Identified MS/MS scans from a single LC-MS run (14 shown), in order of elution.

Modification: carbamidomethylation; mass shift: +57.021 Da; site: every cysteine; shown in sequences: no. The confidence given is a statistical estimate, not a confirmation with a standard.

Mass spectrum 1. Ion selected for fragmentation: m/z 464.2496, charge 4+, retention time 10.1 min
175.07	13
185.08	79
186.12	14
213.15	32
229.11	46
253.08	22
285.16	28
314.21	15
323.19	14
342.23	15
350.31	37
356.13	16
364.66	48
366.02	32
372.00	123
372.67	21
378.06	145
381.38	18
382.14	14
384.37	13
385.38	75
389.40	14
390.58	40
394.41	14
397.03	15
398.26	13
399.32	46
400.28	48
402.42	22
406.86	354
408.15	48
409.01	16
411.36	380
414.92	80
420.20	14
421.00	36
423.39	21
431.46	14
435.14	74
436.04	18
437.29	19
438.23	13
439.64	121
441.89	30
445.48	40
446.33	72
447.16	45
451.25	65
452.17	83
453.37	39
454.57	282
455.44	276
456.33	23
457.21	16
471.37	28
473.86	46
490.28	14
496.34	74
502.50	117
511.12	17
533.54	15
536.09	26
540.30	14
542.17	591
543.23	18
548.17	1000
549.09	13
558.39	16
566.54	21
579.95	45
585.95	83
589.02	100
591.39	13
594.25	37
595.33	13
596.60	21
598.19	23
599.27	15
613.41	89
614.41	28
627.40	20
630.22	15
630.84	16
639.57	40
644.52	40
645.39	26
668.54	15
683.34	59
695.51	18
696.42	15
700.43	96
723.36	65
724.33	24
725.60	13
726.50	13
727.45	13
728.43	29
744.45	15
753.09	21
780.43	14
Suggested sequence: VIHDEEGKTTVSGTPKR - 0.99
Peak labels:
b2: 213.15
b3: 350.31
y11+++: 378.06
y3: 400.28
b13+++: 452.17
b8++: 454.57
y14+++: 502.50
y15-H2O+++: 542.17
y15+++: 548.17
y16+++: 585.95
b5: 594.25
b5 iso1: 595.33
y6-H2O: 627.40
b6: 723.36
b6 iso1: 724.33

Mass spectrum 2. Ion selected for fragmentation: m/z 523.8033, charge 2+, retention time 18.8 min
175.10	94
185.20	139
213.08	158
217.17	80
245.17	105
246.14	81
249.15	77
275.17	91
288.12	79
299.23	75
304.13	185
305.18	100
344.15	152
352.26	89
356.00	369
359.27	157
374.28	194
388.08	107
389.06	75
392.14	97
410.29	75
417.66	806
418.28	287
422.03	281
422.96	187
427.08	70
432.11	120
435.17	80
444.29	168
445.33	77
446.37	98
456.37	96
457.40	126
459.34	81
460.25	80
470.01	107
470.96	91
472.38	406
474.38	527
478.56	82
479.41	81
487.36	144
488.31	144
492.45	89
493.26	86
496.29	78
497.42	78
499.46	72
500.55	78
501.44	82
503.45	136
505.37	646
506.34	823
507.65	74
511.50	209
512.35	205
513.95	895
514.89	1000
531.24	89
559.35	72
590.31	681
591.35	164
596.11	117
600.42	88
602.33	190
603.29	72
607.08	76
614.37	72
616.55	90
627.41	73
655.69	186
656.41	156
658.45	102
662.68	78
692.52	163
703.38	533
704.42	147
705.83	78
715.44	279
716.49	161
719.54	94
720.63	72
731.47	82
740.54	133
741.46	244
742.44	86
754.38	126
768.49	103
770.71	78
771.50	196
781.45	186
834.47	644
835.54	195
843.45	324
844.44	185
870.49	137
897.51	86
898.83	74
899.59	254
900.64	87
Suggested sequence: VLMLSEKAR - 0.99
Peak labels:
y1: 175.10
a2: 185.20
b2: 213.08
b3: 344.15
y3: 374.28
y7++: 417.66
b4: 457.40
y8++: 474.38
y4: 503.45
p-H2O++: 514.89
y5: 590.31
y5 iso1: 591.35
y6: 703.38
y6 iso1: 704.42
y7: 834.47
y7 iso1: 835.54

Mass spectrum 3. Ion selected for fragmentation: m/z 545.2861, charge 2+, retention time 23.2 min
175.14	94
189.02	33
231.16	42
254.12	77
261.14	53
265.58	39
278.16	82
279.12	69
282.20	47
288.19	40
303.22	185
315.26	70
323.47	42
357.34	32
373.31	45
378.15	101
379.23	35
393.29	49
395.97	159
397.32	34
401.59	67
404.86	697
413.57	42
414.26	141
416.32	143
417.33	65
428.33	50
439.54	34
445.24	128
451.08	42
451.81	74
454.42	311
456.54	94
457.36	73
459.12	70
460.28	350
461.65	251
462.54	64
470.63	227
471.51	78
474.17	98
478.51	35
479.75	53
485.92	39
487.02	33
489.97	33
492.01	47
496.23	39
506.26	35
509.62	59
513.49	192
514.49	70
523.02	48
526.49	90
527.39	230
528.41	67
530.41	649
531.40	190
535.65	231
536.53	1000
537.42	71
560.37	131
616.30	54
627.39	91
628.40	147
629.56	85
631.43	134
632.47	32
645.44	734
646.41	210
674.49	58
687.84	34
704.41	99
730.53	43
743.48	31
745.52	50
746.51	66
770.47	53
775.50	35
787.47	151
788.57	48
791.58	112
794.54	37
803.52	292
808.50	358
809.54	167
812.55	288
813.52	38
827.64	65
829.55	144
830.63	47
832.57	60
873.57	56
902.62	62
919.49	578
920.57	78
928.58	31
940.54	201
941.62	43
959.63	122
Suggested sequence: [Gln->pyro-Glu]-QAVYDNIKR - 0.98
Peak labels:
y1: 175.14
a3: 254.12
b3: 282.20
y2: 303.22
y6++: 404.86
y3: 416.32
b4-NH3: 428.33
b4: 445.24
y7++: 454.42
y4: 530.41
y4 iso1: 531.40
p-H2O++: 536.53
b5: 560.37
y5-H2O: 627.39
y5-NH3: 628.40
y5: 645.44
y5 iso1: 646.41
b7-NH3: 770.47
b7: 787.47
b7 iso1: 788.57
y6: 808.50
y6 iso1: 809.54

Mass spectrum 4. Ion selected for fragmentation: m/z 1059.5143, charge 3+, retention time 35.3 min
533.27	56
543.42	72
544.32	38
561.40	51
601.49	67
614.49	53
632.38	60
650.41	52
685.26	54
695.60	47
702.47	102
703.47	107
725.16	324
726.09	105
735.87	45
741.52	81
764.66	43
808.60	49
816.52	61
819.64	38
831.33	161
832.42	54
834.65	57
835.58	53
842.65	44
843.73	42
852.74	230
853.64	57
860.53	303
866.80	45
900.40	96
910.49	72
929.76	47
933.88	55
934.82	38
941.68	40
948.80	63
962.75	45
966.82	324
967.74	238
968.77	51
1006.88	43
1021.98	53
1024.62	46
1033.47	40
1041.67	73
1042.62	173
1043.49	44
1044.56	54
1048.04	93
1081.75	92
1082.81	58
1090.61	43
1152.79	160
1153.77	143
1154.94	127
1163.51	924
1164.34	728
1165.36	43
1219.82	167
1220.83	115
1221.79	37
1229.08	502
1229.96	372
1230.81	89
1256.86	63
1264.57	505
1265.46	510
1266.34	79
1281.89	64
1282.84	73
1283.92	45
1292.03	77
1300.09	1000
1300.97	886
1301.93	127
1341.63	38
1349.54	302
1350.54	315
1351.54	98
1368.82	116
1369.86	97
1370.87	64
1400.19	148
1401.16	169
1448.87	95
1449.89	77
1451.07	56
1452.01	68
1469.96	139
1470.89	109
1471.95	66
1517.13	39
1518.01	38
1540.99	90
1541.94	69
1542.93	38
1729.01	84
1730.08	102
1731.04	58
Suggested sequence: GGYTTVAAMPNTRPVPDTKEQMEWVQNR - 0.99
Peak labels:
b6-H2O: 561.40
b7-H2O: 632.38
b7: 650.41
y5: 702.47
b8-H2O: 703.47
y11++: 725.16
y6 or y13++: 831.33
y8: 1090.61
y19++: 1163.51
y9 or y20-H2O++: 1219.82
y20++: 1229.08
y21++: 1264.57
y22++: 1300.09
y23++: 1349.54
y11: 1448.87
y11 iso1: 1449.89
b17: 1729.01
b17 iso1: 1730.08

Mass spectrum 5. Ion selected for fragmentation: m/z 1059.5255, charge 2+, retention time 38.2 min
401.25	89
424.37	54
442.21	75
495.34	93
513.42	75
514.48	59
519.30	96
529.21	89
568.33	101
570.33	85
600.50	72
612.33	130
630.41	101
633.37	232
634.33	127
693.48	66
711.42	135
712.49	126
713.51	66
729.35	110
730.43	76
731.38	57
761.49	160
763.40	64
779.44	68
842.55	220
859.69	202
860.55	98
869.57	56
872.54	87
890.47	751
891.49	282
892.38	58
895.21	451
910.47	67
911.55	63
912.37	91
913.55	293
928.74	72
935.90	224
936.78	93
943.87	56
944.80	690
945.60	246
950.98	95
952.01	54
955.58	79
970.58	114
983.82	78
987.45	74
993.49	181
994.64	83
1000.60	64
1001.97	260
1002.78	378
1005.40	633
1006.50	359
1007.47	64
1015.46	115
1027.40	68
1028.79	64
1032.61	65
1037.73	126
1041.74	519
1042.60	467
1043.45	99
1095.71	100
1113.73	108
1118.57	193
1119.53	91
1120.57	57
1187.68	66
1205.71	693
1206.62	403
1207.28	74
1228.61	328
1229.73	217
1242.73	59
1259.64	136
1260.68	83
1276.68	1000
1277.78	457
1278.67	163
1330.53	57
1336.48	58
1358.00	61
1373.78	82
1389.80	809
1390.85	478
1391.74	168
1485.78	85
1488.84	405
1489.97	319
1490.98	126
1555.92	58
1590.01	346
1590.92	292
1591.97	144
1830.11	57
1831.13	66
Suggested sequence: DDVAKTVIASLDEKNTENR - 0.90
Peak labels:
b4: 401.25
y4: 519.30
b5: 529.21
b6-H2O: 612.33
b6: 630.41
y5: 633.37
y5 iso1: 634.33
b7-H2O: 711.42
b7: 729.35
y6: 761.49
b8: 842.55
y15++: 859.69
y7-H2O: 872.54
y7: 890.47
y7 iso1: 891.49
y16++: 895.21
b9: 913.55
y17++: 944.80
y8-H2O: 987.45
b10: 1000.60
y8: 1005.40
y8 iso1: 1006.50
b11-H2O: 1095.71
b11: 1113.73
y9: 1118.57
y9 iso1: 1119.53
y10-H2O: 1187.68
y10: 1205.71
y10 iso1: 1206.62
b12: 1228.61
b12 iso1: 1229.73
y11-NH3: 1259.64
y11-NH3 iso1: 1260.68
y11: 1276.68
y11 iso1: 1277.78
y12: 1389.80
y12 iso1: 1390.85
b14: 1485.78
y13: 1488.84
y13 iso1: 1489.97
y14: 1590.01
y14 iso1: 1590.92
b17: 1830.11
b17 iso1: 1831.13

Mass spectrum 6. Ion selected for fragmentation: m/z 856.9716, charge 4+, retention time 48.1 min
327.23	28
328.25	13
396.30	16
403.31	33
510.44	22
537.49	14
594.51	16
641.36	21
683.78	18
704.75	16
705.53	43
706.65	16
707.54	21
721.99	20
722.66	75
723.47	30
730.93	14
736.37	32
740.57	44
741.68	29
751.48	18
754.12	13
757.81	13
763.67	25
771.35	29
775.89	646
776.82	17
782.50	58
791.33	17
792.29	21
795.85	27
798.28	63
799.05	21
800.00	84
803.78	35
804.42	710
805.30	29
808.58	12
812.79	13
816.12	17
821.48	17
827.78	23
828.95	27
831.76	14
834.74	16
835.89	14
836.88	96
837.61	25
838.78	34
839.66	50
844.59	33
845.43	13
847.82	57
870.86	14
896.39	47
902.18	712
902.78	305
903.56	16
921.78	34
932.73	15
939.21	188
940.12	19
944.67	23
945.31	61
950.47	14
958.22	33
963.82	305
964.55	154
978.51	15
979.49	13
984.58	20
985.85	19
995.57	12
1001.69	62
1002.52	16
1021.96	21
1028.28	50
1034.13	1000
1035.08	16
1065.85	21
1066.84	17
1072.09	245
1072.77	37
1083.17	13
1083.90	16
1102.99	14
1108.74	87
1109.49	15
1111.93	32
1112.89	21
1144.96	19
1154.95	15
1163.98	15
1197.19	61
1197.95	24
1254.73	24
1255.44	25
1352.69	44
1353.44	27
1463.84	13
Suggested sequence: IVNPLGQPVDGLGPILTSKTRPIESPAPGVMDR - 0.95
Peak labels:
b3: 327.23
y24+++: 836.88
y26+++: 902.18
y17++: 921.78
y28+++: 963.82

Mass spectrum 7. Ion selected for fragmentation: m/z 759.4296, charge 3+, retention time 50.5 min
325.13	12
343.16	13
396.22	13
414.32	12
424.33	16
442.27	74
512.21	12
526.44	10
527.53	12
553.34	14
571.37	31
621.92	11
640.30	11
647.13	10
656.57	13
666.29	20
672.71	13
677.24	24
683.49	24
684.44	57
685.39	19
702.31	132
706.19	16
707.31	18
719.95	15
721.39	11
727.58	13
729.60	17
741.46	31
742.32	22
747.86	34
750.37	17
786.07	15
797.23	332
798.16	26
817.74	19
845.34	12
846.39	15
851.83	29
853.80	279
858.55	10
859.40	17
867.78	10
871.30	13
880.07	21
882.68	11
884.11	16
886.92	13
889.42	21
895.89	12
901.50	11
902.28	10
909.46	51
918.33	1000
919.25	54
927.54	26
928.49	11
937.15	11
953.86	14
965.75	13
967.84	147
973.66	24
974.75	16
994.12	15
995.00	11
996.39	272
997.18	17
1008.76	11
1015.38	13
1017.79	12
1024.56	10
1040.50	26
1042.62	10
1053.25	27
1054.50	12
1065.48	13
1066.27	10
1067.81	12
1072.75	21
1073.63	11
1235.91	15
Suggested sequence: GDLGVEIPAEEVPLVQKELIK - 0.90
Peak labels:
b5: 442.27
b6: 571.37
b7: 684.44
b7 iso1: 685.39
y19+++: 702.31
y6-NH3: 741.46
y14++: 797.23
y15++: 853.80
y16++: 918.33
y17++: 967.84
y18++: 996.39

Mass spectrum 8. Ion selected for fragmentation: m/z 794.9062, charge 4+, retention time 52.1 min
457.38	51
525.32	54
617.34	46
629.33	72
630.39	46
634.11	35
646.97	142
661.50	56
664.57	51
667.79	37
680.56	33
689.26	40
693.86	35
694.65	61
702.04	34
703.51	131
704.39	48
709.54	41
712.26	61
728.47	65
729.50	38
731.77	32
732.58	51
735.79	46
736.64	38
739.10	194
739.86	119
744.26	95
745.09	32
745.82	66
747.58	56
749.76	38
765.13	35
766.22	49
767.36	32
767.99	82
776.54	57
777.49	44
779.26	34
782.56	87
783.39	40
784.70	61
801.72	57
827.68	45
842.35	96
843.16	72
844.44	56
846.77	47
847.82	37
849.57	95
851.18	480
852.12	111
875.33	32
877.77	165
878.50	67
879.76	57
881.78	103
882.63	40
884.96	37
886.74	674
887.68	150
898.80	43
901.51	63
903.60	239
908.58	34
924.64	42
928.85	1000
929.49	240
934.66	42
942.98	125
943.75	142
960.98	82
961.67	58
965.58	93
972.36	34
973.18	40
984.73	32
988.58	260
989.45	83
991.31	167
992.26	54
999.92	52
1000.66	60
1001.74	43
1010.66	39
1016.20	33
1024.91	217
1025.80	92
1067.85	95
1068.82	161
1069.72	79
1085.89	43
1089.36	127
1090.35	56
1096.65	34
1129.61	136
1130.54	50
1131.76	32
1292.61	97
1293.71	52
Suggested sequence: MIENEVQGVEYIAVNTDAQALNLSKAEVK - 0.99
Peak labels:
b5: 617.34
b11++: 646.97
y6: 661.50
b12++: 703.51
b13++: 739.10
y14++: 744.26
b7: 844.44
y16++: 851.18
y17++: 886.74
b8: 901.51
y18++: 942.98
y19++: 1024.91
y20++: 1089.36
b10: 1129.61
b10 iso1: 1130.54
b11: 1292.61
b11 iso1: 1293.71

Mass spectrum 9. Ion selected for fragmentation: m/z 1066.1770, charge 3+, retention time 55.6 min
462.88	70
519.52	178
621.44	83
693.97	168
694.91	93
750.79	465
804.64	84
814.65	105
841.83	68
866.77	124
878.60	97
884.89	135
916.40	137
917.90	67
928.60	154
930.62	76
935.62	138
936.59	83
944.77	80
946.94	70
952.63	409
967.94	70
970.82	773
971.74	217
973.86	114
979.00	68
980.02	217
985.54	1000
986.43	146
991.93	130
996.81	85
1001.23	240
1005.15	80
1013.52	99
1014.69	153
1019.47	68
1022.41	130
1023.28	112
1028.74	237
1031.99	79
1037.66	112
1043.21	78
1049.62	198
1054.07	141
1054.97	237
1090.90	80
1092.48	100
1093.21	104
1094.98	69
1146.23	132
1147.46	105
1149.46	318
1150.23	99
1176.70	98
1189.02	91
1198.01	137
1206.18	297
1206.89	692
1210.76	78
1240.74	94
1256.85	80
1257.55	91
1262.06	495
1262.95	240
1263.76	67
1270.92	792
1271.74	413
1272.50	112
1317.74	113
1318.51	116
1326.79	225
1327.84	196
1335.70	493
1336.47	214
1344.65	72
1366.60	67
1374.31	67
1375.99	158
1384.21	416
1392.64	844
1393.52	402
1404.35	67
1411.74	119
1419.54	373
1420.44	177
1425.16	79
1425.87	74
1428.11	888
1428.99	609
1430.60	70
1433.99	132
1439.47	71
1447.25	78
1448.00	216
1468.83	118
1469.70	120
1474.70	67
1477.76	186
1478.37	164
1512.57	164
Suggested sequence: NEVANEENNQDALQKLFSDIATRYEER - 0.99
Peak labels:
y7++: 462.88
y8++: 519.52
y11++: 693.97
y20+++: 804.64
y13++: 814.65
y14++: 878.60
y23+++: 928.60
y16++: 970.82
y25+++: 985.54
y8: 1037.66
y18++: 1092.48
y19++: 1149.46
y20++: 1206.18
b11: 1257.55
y21++: 1270.92
y23++: 1392.64
y24++: 1428.11
b25++: 1447.25

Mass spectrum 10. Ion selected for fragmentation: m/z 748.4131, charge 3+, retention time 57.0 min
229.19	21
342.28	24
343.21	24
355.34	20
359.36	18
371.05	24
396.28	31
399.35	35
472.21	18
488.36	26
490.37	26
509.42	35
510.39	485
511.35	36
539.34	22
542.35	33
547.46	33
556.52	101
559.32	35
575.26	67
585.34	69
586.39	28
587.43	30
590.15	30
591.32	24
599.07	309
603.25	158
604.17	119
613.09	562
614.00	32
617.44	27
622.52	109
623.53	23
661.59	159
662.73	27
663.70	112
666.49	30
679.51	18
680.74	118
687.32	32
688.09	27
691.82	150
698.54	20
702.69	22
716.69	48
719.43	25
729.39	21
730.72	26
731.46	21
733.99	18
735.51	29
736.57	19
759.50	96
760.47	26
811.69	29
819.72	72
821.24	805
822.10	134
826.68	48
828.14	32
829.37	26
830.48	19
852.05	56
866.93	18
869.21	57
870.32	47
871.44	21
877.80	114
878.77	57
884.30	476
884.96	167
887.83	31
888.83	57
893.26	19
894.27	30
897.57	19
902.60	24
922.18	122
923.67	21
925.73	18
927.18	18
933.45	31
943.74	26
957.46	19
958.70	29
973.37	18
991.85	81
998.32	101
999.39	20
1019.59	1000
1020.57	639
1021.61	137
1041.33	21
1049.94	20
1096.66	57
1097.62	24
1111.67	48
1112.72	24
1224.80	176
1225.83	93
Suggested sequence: GFGPMLPGIKLIPYGDVEALR - 0.99
Peak labels:
y4: 488.36
y9++: 510.39
b11++: 556.52
y5: 587.43
b6: 603.25
b12++: 613.09
b13++ or y18+++: 661.59
y19+++: 680.74
y7: 759.50
y7 iso1: 760.47
y15++: 821.24
y16++: 877.80
y8: 922.18
y18++: 991.85
b10: 998.32
b10 iso1: 999.39
y9: 1019.59
y9 iso1: 1020.57
b11: 1111.67
b11 iso1: 1112.72
b12: 1224.80
b12 iso1: 1225.83

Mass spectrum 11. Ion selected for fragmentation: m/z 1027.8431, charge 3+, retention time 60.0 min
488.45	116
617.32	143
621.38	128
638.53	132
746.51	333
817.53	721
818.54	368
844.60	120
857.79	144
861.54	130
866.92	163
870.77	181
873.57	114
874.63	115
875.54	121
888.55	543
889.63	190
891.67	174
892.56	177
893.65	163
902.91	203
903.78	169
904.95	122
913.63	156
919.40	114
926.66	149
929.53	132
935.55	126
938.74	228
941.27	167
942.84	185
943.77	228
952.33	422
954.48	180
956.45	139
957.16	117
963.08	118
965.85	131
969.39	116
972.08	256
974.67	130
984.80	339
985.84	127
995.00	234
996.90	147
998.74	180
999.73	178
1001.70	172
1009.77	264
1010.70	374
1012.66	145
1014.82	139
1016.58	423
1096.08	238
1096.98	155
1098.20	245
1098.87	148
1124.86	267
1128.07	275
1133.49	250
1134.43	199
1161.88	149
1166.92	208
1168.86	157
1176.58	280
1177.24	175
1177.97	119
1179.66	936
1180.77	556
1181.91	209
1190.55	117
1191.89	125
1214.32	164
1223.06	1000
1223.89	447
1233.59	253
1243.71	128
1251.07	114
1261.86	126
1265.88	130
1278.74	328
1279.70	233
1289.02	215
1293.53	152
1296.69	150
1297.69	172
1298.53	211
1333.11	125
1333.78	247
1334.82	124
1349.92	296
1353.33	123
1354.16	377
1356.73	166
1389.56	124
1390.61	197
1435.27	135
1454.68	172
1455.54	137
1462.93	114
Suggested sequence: AAAYNM[Oxidation]PGVTVDGKDILAVYQAAEEAIER - 0.99
Peak labels:
y4: 488.45
b6-NH3: 621.38
y6: 746.51
y7: 817.53
y7 iso1: 818.54
y8: 888.55
y8 iso1: 889.63
y17++: 938.74
b19++: 952.33
y9: 1016.58
y20++: 1096.08
b23++: 1168.86
y10: 1179.66
y10 iso1: 1180.77
y23++: 1223.06
y11: 1278.74
y11 iso1: 1279.70
b25++: 1297.69
y25++: 1353.33
y13: 1462.93

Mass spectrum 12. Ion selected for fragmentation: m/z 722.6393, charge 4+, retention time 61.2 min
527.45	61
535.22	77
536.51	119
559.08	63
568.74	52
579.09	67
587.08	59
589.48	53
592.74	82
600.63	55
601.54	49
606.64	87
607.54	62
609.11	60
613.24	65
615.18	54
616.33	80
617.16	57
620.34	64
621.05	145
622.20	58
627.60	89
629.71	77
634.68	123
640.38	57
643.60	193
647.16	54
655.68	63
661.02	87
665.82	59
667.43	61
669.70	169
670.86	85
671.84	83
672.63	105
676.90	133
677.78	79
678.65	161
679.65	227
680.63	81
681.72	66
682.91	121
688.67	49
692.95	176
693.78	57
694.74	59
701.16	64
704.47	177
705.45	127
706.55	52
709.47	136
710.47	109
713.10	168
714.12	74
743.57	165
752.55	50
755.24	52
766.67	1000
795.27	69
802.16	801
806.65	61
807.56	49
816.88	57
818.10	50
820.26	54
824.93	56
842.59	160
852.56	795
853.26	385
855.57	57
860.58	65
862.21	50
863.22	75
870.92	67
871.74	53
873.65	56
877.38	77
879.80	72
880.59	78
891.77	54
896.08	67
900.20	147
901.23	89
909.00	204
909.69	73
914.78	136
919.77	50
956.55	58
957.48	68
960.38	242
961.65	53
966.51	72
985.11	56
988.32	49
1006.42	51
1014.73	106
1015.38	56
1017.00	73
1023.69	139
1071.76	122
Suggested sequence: KMLADLAVNDLTAFNQLADAAKAQLNK - 0.99
Peak labels:
b10++: 536.51
b12++: 643.60
b6: 672.63
y13++: 692.95
b7: 743.57
y14++: 766.67
y15++: 802.16
b8: 842.59
y16++: 852.56
b10: 1071.76

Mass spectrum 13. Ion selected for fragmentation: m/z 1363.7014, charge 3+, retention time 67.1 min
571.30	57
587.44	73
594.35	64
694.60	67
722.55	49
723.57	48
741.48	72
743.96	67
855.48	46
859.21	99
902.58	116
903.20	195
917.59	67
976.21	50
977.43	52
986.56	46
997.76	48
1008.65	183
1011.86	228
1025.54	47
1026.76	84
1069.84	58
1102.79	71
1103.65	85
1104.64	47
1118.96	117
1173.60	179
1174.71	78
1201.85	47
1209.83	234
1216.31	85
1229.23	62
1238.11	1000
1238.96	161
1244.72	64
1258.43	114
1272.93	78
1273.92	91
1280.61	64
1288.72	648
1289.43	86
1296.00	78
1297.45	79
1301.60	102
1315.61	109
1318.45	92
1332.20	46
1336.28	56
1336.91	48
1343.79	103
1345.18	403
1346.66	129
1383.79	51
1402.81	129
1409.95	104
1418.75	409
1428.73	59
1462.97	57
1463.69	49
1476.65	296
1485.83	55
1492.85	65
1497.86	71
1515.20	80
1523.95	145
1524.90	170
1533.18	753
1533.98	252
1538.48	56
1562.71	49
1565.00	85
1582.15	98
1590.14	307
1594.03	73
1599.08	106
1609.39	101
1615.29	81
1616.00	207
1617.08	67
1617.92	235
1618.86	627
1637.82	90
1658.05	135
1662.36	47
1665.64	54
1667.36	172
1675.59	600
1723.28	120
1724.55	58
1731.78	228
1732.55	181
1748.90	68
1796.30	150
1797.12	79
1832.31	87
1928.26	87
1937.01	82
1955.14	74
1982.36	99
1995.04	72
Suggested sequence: AVEQAELNGLNDFLTGPNAIAFSTEDVVAPAKVLNDFAK - 0.99
Peak labels:
y11++: 587.44
y5: 594.35
b7: 741.48
b8: 855.48
y16++ or y25+++: 859.21
y17++: 902.58
y8-NH3: 917.59
y18++: 976.21
b10-NH3: 1008.65
y19++: 1011.86
b10: 1025.54
y10: 1102.79
y21++: 1103.65
y11: 1173.60
y11 iso1: 1174.71
y12: 1272.93
y26++: 1345.18
b13-H2O: 1383.79
b14-NH3: 1497.86
y29-H2O++: 1523.95
y29++: 1533.18
y15: 1616.00
y15 iso1: 1617.08
y31++: 1617.92
y33++: 1731.78
y34++: 1796.30
b19: 1955.14

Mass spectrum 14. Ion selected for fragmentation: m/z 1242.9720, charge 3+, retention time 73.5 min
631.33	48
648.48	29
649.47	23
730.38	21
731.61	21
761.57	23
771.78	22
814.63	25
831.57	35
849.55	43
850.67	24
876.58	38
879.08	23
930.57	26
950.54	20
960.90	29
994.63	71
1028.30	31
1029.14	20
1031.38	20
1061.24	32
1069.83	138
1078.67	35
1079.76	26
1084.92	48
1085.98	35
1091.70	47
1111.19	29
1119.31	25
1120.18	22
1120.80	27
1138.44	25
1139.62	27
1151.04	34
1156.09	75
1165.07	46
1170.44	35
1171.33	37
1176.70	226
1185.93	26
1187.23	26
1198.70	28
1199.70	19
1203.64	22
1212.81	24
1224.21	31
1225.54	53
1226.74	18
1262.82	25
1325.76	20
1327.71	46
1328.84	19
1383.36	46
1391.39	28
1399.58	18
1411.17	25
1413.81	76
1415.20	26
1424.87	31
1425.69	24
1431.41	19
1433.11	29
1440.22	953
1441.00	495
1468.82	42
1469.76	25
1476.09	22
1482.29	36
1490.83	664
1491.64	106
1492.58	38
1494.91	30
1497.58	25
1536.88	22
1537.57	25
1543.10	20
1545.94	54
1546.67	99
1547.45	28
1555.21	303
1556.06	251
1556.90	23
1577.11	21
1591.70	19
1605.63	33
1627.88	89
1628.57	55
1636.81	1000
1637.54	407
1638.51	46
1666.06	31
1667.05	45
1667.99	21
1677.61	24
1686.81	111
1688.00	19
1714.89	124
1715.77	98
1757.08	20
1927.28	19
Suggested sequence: SIVGVYETPQETIAAIEGLLTKGYDSDDISVVTSR - 0.90
Peak labels:
y6: 648.48
b7-H2O: 730.38
y7: 761.57
b8: 849.55
b8 iso1: 850.67
y8: 876.58
y10: 1078.67
y10 iso1: 1079.76
y33+++ or y11-NH3: 1176.70
b11: 1203.64
y24++: 1262.82
y26++: 1391.39
y27++: 1440.22
y29-NH3++: 1546.67
y29++: 1555.21
y30++: 1636.81

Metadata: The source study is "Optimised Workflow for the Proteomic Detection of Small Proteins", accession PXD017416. Sample origin: Bacillus subtilis subsp. subtilis str. 168. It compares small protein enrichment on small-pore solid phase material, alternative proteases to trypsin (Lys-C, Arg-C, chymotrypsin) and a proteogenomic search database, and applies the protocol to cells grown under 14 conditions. Experimental condition: strain: 168 trp+; material: cells (intracellular proteins); extract: Arg-C digest; method: LTQ Orbitrap Elite, CID. The digest was prepared with trypsin. The fragmentation method was CID. The fragment scans are low resolution (about ±0.5 m/z).